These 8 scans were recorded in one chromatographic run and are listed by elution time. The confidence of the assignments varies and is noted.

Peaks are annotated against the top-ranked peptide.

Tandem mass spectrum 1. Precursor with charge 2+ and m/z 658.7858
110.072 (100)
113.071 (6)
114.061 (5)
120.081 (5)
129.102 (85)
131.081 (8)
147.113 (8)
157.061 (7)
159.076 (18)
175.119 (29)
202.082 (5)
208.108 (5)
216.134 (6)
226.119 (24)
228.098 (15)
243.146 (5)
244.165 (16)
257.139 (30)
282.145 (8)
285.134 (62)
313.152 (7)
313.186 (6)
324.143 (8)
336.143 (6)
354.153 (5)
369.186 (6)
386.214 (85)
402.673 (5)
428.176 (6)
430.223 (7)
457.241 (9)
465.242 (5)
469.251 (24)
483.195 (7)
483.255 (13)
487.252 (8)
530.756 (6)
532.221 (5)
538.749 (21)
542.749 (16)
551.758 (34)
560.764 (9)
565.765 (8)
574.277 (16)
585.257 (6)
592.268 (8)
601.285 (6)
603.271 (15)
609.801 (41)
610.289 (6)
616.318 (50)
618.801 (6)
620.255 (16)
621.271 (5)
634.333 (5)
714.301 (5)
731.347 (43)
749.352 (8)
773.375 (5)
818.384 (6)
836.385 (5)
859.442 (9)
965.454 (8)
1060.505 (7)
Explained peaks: 175.12 [y1 +R]; 386.21 [y3 +PN]; 714.30 [y5 +FT(ph)]; 159.08 [b2 +AS]; 603.27 [b6]; 369.19 [y3-NH3]; 469.25 [y4-H3PO4]; 616.32 [y5-H3PO4]; 731.35 [y6-H3PO4]; 859.44 [y7-H3PO4]; 430.22 [y7-H3PO4 2+]; 574.28 [y10-H3PO4 2+]; 228.10 [b3-H2O]; 585.26 [b6-H2O]; 131.08 [a2]; 609.80 [precursor-H3PO4 2+]; 120.08 [imm. F]
Leading candidate: ASSNKDFT(ph)PNR
Certainty: 99%
Explained intensity: 37%
Cleavages seen: 4 of 10
Taxon: Homo sapiens
Observed mass: 1315.557 Da

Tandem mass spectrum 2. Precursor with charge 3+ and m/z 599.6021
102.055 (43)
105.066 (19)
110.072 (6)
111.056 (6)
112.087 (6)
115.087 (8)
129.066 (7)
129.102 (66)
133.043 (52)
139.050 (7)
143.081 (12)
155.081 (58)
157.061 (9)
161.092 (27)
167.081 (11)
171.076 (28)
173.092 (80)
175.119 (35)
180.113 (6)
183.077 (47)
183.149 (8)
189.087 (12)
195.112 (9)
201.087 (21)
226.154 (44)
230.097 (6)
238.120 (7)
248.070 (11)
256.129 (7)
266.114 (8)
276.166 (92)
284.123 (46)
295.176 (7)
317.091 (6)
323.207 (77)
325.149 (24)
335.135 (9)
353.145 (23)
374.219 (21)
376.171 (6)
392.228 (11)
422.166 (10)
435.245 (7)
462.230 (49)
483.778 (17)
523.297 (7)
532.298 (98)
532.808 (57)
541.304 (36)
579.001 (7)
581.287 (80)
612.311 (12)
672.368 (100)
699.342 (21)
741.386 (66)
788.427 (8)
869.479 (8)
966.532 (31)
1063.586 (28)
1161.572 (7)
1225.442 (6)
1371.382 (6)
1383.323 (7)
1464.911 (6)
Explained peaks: 175.12 [y1 +R]; 276.17 [y2 +T]; 462.23 [y4 +GE]; 672.37 [y6 +PL]; 1161.57 [y10]; 581.29 [y10 2+]; 201.09 [b2 +EA]; 741.39 [y7-H3PO4]; 869.48 [y8-H3PO4]; 435.25 [y8-H3PO4 2+]; 966.53 [y9-H3PO4]; 483.78 [y9-H3PO4 2+]; 1063.59 [y10-H3PO4]; 532.30 [y10-H3PO4 2+]; 612.31 [y11-H3PO4 2+]; 699.34 [y13-H3PO4 2+]; 183.08 [b2-H2O]; 284.12 [b3-H2O]; 102.06 [a1]; 173.09 [a2]; 161.09 [int(TS-CO)]; 171.08 [int(TS-H2O)]; 189.09 [int(TS)]; 195.11 [int(PP)]; 226.15 [int(PK)]; 248.07 [int(SC(cam))]; 323.21 [int(PPK)]; 112.09 [imm. R-NH3]; 133.04 [imm. C(cam)]
Leading candidate: EATSSC(cam)PPKS(ph)PLGETR
Certainty: 99%
Explained intensity: 69%
Cleavages seen: 6 of 15
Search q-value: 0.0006
Taxon: Homo sapiens
Observed mass: 1795.784 Da

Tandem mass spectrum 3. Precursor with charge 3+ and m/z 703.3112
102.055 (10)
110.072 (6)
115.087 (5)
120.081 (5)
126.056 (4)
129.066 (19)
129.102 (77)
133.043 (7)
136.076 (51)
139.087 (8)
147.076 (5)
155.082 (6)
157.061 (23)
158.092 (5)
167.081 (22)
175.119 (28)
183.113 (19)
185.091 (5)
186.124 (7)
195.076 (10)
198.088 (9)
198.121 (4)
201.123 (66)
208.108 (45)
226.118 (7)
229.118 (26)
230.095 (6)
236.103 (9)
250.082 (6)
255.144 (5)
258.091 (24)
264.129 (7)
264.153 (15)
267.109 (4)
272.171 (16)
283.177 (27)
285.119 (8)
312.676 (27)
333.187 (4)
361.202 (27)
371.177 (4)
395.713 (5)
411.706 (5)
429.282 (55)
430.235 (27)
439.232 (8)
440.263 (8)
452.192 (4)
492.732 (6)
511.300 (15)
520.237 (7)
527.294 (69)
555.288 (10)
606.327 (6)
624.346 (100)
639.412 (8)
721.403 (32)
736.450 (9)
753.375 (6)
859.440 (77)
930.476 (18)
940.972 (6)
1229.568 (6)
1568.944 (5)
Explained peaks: 175.12 [y1 +R]; 333.19 [y3 +AS]; 430.24 [y4 +P]; 527.29 [y5 +P]; 264.15 [y5 2+]; 624.35 [y6 +P]; 312.68 [y6 2+]; 721.40 [y7 +P]; 361.20 [y7 2+]; 129.07 [b2 +AG]; 158.09 [y1-NH3]; 255.14 [y5-H2O 2+]; 606.33 [y6-H2O]; 395.71 [y8-H3PO4 2+]; 439.23 [y9-H3PO4 2+]; 198.09 [b3-H2O]; 285.12 [b4-H2O]; 371.18 [int(PC(cam)L)]; 133.04 [imm. C(cam)]
Leading candidate: AGSSPC(cam)LGSSSAASS(ph)PPPPASR
Certainty: 75%
Other candidates: AGSSPC(cam)LGSSSAAS(ph)SPPPPASR 10%
Too few site-determining ions to place the modification firmly.
Taxon: Homo sapiens
Observed mass: 2106.912 Da

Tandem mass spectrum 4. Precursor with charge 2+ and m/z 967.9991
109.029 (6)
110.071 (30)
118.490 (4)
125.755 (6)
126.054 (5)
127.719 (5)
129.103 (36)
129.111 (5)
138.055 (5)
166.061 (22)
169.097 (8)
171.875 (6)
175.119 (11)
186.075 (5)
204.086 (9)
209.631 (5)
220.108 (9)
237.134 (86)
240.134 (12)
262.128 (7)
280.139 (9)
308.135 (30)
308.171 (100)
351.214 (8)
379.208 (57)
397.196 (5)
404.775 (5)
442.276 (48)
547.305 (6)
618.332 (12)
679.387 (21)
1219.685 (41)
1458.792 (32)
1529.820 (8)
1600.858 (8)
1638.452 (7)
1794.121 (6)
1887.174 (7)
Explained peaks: 175.12 [y1 +R]; 442.28 [y4 +PVA]; 237.13 [b2 +VH]; 308.17 [b3 +A]; 379.21 [b4 +A]; 618.33 [b7 +PAA]; 679.39 [y7-H3PO4]; 1219.69 [y13-H3PO4]; 1458.79 [y16-H3PO4]; 351.21 [a4]; 169.10 [int(AP)]; 240.13 [int(AAP)]; 280.14 [int(HAA)]; 110.07 [imm. H]
Leading candidate: VHAAPAAPSATALPAS(ph)PVAR
Certainty: 85%
Explained intensity: 69%
Cleavages seen: 6 of 19
Taxon: Homo sapiens
Observed mass: 1933.984 Da

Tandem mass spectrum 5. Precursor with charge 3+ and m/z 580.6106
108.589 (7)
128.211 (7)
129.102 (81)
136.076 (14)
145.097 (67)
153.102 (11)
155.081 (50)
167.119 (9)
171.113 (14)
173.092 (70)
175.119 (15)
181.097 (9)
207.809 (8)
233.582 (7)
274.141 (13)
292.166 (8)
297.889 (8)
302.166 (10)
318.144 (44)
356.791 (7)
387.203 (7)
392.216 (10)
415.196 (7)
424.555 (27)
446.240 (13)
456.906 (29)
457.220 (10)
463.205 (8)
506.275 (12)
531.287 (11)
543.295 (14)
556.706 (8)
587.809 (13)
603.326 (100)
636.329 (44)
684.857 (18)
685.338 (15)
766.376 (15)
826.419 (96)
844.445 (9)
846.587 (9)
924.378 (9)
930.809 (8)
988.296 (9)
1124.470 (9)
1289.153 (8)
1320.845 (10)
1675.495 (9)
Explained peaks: 175.12 [y1 +R]; 506.28 [y4 +PSF]; 603.33 [y5 +P]; 302.17 [y5 2+]; 173.09 [b2 +TA]; 274.14 [b3 +T]; 826.42 [y8-H3PO4]; 587.81 [y11-H3PO4 2+]; 636.33 [y12-H3PO4 2+]; 684.86 [y13-H3PO4 2+]; 155.08 [b2-H2O]; 145.10 [a2]; 292.17 [int(YK)]; 318.14 [int(PGY)]; 415.20 [int(PPGY)]; 446.24 [int(PGYK)]; 543.30 [int(PPGYK)]; 136.08 [imm. Y]
Leading candidate: TATPPGYKPGS(ph)PPSFR
Certainty: 99%
Explained intensity: 61%
Cleavages seen: 5 of 15
Taxon: Homo sapiens
Observed mass: 1738.810 Da

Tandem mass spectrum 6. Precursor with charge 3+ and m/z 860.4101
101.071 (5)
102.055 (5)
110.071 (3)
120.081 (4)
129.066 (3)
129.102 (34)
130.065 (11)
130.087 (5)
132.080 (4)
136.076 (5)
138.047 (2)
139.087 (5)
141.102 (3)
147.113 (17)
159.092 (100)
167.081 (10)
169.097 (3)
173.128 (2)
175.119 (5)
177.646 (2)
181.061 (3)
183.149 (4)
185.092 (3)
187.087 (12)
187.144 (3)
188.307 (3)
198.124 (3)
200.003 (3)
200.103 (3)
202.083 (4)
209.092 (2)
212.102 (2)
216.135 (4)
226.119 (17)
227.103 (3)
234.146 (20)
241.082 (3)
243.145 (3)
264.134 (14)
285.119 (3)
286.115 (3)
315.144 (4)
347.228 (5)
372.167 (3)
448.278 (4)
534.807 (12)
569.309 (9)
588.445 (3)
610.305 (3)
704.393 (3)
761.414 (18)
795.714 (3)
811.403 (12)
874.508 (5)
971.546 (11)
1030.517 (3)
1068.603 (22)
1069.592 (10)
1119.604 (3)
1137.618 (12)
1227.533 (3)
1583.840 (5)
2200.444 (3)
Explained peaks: 147.11 [y1 +K]; 234.15 [y2 +S]; 347.23 [y3 +I]; 448.28 [y4 +T]; 704.39 [y7 +GAQ]; 761.41 [y8 +G]; 874.51 [y9 +L]; 971.55 [y10 +P]; 1068.60 [y11 +P]; 534.81 [y11 2+]; 129.07 [b2 +GA]; 315.14 [b3 +W]; 372.17 [b4 +G]; 129.10 [y1-H2O]; 130.09 [y1-NH3]; 216.14 [y2-H2O]; 1137.62 [y12-H3PO4]; 569.31 [y12-H3PO4 2+]; 101.07 [a2]; 200.10 [int(AQ)]; 202.08 [int(NS)]; 243.15 [int(NK)]; 286.12 [int(GNN)]; 159.09 [imm. W]
Leading candidate: GAWGNNMNSGLNKS(ph)PPLGGAQTISK
Certainty: 95%
Explained intensity: 62%
Cleavages seen: 12 of 24
Taxon: Homo sapiens
Observed mass: 2578.208 Da

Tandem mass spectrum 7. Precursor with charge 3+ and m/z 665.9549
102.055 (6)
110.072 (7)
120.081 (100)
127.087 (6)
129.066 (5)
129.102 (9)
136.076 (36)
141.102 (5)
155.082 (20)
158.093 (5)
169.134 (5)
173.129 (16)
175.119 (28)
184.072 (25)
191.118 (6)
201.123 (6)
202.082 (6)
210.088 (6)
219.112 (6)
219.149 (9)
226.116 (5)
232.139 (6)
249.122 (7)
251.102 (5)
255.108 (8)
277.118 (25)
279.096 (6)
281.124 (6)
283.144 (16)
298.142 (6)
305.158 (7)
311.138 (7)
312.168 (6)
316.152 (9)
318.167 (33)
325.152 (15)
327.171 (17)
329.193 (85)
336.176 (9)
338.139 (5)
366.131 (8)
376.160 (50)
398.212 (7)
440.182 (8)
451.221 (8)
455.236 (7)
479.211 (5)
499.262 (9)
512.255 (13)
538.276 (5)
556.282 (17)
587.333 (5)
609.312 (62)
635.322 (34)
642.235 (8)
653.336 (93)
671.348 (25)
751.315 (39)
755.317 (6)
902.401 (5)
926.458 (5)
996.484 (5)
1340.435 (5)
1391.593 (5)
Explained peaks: 175.12 [y1 +R]; 232.14 [y2 +G]; 329.19 [y3 +P]; 751.32 [y7]; 376.16 [y7 2+]; 201.12 [b2 +IS]; 316.15 [b3 +D]; 479.21 [b4 +Y]; 755.32 [b6 +FE]; 902.40 [b7 +F]; 158.09 [y1-NH3]; 312.17 [y3-NH3]; 398.21 [y4-H3PO4]; 499.26 [y5-H3PO4]; 556.28 [y6-H3PO4]; 653.34 [y7-H3PO4]; 327.17 [y7-H3PO4 2+]; 996.48 [y12-H3PO4]; 298.14 [b3-H2O]; 173.13 [a2]; 451.22 [a4]; 127.09 [int(PG-CO)]; 129.07 [int(AG)]; 155.08 [int(PG)]; 184.07 [int(GGS-H2O)]; 191.12 [int(FA-CO)]; 202.08 [int(GGS)]; 219.11 [int(FA)]; 249.12 [int(FE-CO)]; 251.10 [int(DY-CO)]; 277.12 [int(FE)]; 279.10 [int(DY)]; 283.14 [int(YF-CO)]; 311.14 [int(YF)]; 366.13 [int(SDY)]; 440.18 [int(YFE)]; 102.06 [imm. E]; 120.08 [imm. F]; 136.08 [imm. Y]
Leading candidate: ISDYFEFAGGSAPGTS(ph)PGR
Certainty: 95%
Explained intensity: 70%
Cleavages seen: 9 of 18
Taxon: Homo sapiens
Observed mass: 1994.843 Da

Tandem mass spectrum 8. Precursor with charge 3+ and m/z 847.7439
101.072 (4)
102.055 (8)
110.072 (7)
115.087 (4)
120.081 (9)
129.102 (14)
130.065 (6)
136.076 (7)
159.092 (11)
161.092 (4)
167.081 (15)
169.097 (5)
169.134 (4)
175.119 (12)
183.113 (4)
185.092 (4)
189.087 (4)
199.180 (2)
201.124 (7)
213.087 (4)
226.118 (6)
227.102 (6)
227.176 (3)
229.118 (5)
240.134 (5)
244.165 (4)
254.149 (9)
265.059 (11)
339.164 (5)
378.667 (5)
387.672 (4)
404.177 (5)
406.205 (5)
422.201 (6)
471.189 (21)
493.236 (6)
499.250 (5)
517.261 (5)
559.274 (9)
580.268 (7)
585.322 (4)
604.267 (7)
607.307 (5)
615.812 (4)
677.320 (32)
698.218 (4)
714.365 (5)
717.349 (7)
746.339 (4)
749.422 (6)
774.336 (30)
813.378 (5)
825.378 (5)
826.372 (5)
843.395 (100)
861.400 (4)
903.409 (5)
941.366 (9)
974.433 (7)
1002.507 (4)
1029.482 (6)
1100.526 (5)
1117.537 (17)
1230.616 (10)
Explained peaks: 175.12 [y1 +R]; 406.21 [y4 +SGS]; 493.24 [y5 +S]; 580.27 [y6 +S]; 677.32 [y7 +P]; 339.16 [y7 2+]; 941.37 [y9 +PS(ph)]; 471.19 [y9 2+]; 189.09 [b2 +TS]; 404.18 [b4 +NT]; 517.26 [b5 +L]; 1002.51 [b9]; 1117.54 [b10 +D]; 559.27 [b10 2+]; 1230.62 [b11 +L]; 615.81 [b11 2+]; 746.34 [y8-H3PO4]; 843.40 [y9-H3PO4]; 422.20 [y9-H3PO4 2+]; 499.25 [b5-H2O]; 161.09 [a2]; 167.08 [int(PS-H2O)]; 185.09 [int(PS)]; 199.18 [int(LL-CO)]; 201.12 [int(DL-CO)]; 227.18 [int(LL)]; 229.12 [int(DL)]; 265.06 [int(PS(ph))]; 102.06 [imm. E]
Leading candidate: TSNTLEKDLDLLASVPS(ph)PSSSGSR
Certainty: 99%
Explained intensity: 59%
Cleavages seen: 12 of 23
Taxon: Homo sapiens
Observed mass: 2540.210 Da

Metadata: Sample organism: Homo sapiens. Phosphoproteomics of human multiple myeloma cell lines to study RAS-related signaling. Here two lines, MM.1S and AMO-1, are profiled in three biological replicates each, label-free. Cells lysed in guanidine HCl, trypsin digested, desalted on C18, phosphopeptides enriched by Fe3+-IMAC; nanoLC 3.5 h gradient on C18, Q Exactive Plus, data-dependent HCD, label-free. Sample details: health: multiple myeloma; strain: MM.1S; extract: phosphopeptide enrichment (Fe3+-IMAC). Cleavage enzyme: trypsin. Instrument: Q Exactive Plus (fragmentation by HCD).